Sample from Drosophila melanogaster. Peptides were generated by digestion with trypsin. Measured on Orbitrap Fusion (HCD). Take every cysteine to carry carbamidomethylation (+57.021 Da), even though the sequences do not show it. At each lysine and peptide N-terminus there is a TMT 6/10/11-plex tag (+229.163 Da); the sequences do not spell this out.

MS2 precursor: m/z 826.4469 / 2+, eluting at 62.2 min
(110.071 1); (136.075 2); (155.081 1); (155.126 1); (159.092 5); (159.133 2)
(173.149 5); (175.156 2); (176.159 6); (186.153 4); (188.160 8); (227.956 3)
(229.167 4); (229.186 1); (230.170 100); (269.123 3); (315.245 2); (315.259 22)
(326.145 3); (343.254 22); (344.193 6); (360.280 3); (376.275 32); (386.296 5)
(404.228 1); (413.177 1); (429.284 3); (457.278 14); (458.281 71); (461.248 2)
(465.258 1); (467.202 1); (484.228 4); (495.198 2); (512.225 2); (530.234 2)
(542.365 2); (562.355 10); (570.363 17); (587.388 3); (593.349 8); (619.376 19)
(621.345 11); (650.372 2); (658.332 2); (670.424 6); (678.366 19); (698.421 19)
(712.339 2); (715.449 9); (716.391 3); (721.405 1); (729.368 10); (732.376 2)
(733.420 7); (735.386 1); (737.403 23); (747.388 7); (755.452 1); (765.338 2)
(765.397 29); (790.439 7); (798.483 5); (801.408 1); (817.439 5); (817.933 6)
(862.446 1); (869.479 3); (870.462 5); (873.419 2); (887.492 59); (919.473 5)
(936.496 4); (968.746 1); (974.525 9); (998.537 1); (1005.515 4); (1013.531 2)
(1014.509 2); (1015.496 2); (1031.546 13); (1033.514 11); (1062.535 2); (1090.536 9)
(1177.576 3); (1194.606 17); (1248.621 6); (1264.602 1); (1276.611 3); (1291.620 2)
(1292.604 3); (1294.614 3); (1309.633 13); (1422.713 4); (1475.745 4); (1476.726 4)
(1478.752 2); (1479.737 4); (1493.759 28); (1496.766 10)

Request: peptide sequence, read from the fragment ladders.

The precursor sits at m/z 826.4469 with charge 2+, so the neutral mass is 1650.879 Da.

Start at 19.018 (water plus a proton) and follow the y series from the C-terminus:
y1 376.275: +357.257 = K(+229.16)
y2 562.355: +186.080 = W
y3 619.376: +57.021 = G
y4 733.420: +114.044 = N
y5 790.439: +57.019 = G
y6 887.492: +97.053 = P
y7 974.525: +87.033 = S
y8 1031.546: +57.021 = G
y9 1194.606: +163.060 = Y
y10 1309.633: +115.027 = D
Interval from the last y ion to the full peptide (MH+): 342.25 = L/I with the terminal +229.16

b ladder from the N-terminus, baseline proton = 1.007:
b1 343.254: +342.247 = L/I with the terminal +229.16
b2 458.281: +115.027 = D
b3 621.345: +163.064 = Y
b4 678.366: +57.021 = G
b5 765.397: +87.031 = S
b6 862.446: +97.049 = P
b7 919.473: +57.027 = G
b8 1033.514: +114.041 = N
b9 1090.536: +57.022 = G
b10 1276.611: +186.075 = W
End of the b ladder to MH+ - H2O: 357.26 = K(+229.16)

Match: IDYGSPGNGWK, calculated mass 1650.877 Da. Caveat: nothing in these steps tells L from I.

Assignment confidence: 0.99
Assignments: 230.170 tag ion, 458.281 b2, 887.492 y6, 376.275 y1, 765.397 b5, 737.403 a5, 315.259 a1, 343.254 b1, 619.376 y3, 678.366 b4, 1194.606 y9, 1031.546 y8, 1309.633 y10, 1033.514 b8, 621.345 b3, 562.355 y2, 1090.536 b9, 974.525 y7, 593.349 a3, 747.388 b5-H2O, 733.420 y4, 790.439 y5, 1248.621 a10, 817.933 prec-NH3 2+, 919.473 b7, 817.439 prec-H2O 2+, 870.462 y6-NH3, 159.092 immonium W, 1005.515 a8, 716.391 y4-NH3, 326.145 int. PGNG, 1292.604 y10-NH3, 269.123 int. PGN, 1276.611 b10, 1177.576 y9-NH3, 1013.531 y8-H2O, 512.225 int. PGNGW, 650.372 a4, 1015.496 b8-H2O, 1062.535 a9, 136.075 immonium Y, 1291.620 y10-H2O, 155.081 int. PG, 862.446 b6